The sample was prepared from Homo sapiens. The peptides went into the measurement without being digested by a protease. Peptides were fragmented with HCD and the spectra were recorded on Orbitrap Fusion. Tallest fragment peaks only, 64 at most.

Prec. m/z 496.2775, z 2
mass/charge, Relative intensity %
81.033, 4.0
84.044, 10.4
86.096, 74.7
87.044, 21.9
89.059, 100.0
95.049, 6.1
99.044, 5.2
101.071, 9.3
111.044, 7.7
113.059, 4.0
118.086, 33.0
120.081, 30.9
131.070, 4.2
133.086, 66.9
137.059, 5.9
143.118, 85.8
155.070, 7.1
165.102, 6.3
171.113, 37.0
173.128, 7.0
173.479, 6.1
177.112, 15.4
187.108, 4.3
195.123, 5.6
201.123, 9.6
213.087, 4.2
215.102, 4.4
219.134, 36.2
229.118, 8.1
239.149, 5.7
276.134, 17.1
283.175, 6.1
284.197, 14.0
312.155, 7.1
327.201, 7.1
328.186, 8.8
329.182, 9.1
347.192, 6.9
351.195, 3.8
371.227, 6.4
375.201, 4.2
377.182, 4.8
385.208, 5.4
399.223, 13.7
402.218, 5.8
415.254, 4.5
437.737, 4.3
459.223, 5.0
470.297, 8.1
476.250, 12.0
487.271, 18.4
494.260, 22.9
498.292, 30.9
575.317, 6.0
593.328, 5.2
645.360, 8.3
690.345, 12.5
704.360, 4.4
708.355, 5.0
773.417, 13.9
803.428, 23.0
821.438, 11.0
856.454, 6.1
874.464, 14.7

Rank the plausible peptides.
GILDVFQTV
Reliability: 99%

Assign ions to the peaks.
143.118,a2
86.096,Imm-L/I
171.113,b2
219.134,y2
118.086,y1
120.081,Imm-F
498.292,b5
803.428,y7-H2O
494.260,y4
487.271,parent-H2O²⁺
276.134,FQ internal
874.464,b8
284.197,b3
773.417,b7
399.223,b4
690.345,y6-H2O
476.250,y4-H2O
821.438,y7
84.044,Imm-Q-NH3
201.123,y2-H2O
101.071,Imm-Q
329.182,y3-H2O
328.186,LDV internal
645.360,b6
229.118,LD internal
470.297,a5
347.192,y3
371.227,a4
856.454,b8-H2O
575.317,y5-H2O
593.328,y5
708.355,y6
377.182,FQT internal
215.102,DV internal
187.108,DV-CO internal
375.201,VFQ internal

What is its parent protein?
Receptor-type tyrosine-protein phosphatase alpha (PTPRA, P18433), residues 756 to 764.